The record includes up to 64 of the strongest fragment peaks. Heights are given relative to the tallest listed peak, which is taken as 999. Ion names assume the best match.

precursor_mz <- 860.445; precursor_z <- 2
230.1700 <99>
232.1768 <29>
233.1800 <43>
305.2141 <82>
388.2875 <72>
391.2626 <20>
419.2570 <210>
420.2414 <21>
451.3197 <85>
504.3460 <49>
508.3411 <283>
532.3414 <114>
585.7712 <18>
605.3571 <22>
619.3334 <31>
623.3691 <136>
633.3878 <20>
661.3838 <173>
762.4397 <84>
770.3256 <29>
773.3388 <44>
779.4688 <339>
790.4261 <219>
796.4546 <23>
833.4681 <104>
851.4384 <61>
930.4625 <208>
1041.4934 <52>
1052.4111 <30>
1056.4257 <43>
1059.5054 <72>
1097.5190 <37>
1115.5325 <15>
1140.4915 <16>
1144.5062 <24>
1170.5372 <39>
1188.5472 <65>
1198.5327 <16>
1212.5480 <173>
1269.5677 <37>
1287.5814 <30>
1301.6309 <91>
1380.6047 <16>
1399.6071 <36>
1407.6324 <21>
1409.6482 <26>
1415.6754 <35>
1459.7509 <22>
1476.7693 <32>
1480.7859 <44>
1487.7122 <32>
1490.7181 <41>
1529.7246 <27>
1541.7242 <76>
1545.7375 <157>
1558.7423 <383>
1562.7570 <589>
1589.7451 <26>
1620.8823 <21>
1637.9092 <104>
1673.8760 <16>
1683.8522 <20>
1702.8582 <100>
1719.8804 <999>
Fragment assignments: {"y1": 451.3197, "y2": 508.3411, "y3": 623.3691, "y4": 779.4688, "y5": 930.4625, "y6": 1059.5054, "y7": 1188.5472, "y8": 1301.6309, "b1": 419.2570, "b2": 532.3414, "b3": 661.3838, "b4": 790.4261, "b6": 1097.5190, "b7": 1212.5480, "b8": 1269.5677, "y3-H2O": 605.3571, "y4-NH3": 762.4397, "y6-H2O": 1041.4934, "y7-H2O": 1170.5372, "y7-H2O++": 585.7712, "a1": 391.2626, "a2": 504.3460, "a3": 633.3878, "precursor-H2O++": 851.4384, "precursor": 1719.8804, "cleaved tag": 305.2141}
Possible sequences:
1. (tmtpro)-NLEEC(triox)RDGK(tmtpro): fairly confident, 90%
Molecular formula: C57[13C]14H120N16[15N]4O26S; Share of listed intensity explained: 60%; Bonds covered: 8 of 8; Residues the ladder does not order: none

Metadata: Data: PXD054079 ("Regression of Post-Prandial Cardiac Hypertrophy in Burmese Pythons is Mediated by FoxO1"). Sampled organism(s): Python bivittatus. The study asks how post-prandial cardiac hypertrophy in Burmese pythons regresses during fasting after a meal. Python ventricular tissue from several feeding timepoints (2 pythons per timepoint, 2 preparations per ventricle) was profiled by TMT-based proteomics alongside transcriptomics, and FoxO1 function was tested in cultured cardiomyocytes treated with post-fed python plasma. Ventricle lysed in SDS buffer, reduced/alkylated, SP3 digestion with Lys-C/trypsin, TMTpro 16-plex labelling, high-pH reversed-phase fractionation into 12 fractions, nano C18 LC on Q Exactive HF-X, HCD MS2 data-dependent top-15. Sample conditions: material: heart ventricle tissue; mixed: pooled feeding timepoints (TMT multiplex). Proteins were digested with trypsin. Instrument used: Q Exactive HF-X. Fragment peaks have been charge-reduced to 1+ wherever their charge could be determined.